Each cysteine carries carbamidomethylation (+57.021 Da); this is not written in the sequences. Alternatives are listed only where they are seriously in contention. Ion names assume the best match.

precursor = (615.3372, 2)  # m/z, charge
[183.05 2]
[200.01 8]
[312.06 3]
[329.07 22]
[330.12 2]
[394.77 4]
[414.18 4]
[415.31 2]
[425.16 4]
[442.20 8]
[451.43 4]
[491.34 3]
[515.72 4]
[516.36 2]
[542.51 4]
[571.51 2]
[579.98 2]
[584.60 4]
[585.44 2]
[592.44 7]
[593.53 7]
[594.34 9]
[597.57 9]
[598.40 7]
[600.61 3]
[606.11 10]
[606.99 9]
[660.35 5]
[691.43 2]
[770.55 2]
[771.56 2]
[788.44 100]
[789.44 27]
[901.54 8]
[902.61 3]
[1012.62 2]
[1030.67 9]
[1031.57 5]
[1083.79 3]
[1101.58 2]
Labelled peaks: {"183.05": "b2-NH3", "200.01": "b2", "312.06": "b3-NH3", "329.07": "b3", "394.77": "y7++", "414.18": "a4", "425.16": "b4-NH3", "442.20": "b4", "451.43": "y8++", "491.34": "y4", "515.72": "y9++", "592.44": "y5", "606.11": "parent-H2O++", "691.43": "y6", "770.55": "y7-H2O", "771.56": "y7-NH3", "788.44": "y7", "789.44": "y7 13C", "901.54": "y8", "902.61": "y8 13C", "1012.62": "y9-H2O", "1030.67": "y9", "1031.57": "y9 13C", "1083.79": "b10"}
Ranking:
1. AQEIPVTGMRK, 0.99
Modified residues: none; Calculated mass: 1228.6598 Da; Intensity explained: 78%; Bonds covered: 7 of 10; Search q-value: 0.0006; Protein match: Dihydrolipoyllysine-residue acetyltransferase component of acetoin cleaving system (acoC, O31550); Residues: 171-181; Species: Bacillus subtilis; Residues whose order the peaks leave open: A1-Q2, G8-R10

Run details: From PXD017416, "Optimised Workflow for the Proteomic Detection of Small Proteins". Organism of origin: Bacillus subtilis subsp. subtilis str. 168. Experimental condition: strain: 168 trp+; material: cells; extract: Lys-C digest; method: LTQ Orbitrap Elite, CID. The peptide ions were fragmented by CID. Expect fragment mass errors of up to 0.5 m/z.